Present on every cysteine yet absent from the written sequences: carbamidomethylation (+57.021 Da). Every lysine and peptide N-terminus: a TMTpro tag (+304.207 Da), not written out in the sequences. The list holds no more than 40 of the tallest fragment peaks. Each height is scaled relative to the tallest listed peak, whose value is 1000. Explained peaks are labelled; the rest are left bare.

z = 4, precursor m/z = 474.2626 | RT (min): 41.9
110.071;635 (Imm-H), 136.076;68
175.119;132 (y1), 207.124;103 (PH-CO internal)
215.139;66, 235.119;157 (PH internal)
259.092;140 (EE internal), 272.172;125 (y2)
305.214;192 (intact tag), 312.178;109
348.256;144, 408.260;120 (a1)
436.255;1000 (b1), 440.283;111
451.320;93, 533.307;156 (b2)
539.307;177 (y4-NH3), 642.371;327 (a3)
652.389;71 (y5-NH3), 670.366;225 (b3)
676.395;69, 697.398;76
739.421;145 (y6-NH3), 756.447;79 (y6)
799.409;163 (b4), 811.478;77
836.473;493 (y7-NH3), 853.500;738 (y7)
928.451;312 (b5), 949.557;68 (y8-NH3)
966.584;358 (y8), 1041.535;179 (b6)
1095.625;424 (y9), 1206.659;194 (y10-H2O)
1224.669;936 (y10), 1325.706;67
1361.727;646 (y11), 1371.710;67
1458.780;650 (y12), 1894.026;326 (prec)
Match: MPHEELPSLQRPR
Assignment confidence: 99%
Modifications: only the fixed ones
Calculated mass: 1893.0215 Da
Precursor error: -0.1 ppm
Share of listed intensity explained: 91%
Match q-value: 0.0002
Protein: IQ motif containing GTPase activating protein 2 (Iqgap2, A0A8I6AM38)
Residues: 1-13
Taxon: Rattus norvegicus
Observed mass: 1893.021 Da
Order taken from the database: S8-R11

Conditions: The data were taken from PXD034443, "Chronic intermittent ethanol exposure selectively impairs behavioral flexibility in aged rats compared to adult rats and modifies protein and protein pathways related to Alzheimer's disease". Sample from Rattus norvegicus. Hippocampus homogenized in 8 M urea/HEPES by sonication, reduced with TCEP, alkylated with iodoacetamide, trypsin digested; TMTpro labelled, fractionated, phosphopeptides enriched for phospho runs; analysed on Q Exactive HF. Experimental condition: material: hippocampus; time: young adult (8 weeks old at start); tmt mix: ethanol gavage and water gavage rats; fraction: 23. Proteins were digested with trypsin. Acquired on Q Exactive HF.